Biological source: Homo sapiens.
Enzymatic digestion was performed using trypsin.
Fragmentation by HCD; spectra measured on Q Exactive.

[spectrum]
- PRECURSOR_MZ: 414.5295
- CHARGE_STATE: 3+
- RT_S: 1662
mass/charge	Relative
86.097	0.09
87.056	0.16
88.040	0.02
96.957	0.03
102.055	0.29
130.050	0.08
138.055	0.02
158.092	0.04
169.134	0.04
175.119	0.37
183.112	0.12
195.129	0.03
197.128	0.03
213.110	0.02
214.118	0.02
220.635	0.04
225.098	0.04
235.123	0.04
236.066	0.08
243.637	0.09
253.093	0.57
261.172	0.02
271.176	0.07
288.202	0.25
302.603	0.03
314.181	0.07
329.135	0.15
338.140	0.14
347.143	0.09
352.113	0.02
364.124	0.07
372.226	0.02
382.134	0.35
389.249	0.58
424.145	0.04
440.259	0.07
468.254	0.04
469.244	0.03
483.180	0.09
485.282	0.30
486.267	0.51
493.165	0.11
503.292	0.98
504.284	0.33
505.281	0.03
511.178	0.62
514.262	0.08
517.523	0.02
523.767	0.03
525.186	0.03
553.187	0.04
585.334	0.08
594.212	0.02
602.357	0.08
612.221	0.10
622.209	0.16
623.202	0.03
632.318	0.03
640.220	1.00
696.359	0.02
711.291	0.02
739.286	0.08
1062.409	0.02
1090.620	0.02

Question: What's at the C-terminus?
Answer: R (arginine).

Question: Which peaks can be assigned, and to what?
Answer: 175.119 -> y1 +R; 288.202 -> y2 +L; 389.249 -> y3 +T; 195.129 -> y3++; 503.292 -> y4 +N; 602.357 -> y5 +V; 253.093 -> b2 +N(+0.98)H; 382.134 -> b3 +E; 511.178 -> b4 +E; 640.220 -> b5 +E; 739.286 -> b6 +V; 158.092 -> y1-NH3; 271.176 -> y2-NH3; 372.226 -> y3-NH3; 485.282 -> y4-H2O; 486.267 -> y4-NH3; 243.637 -> y4-NH3++; 585.334 -> y5-NH3; 236.066 -> b2-NH3; 364.124 -> b3-H2O; 493.165 -> b4-H2O; 622.209 -> b5-H2O; 88.040 -> a1; 225.098 -> a2; 483.180 -> a4; 612.221 -> a5; 711.291 -> a6; 214.118 -> internal-VN; 86.097 -> imm L/I; 87.056 -> imm N; 102.055 -> imm E

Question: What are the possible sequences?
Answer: N(+0.98)HEEEVNTLR
How sure: secure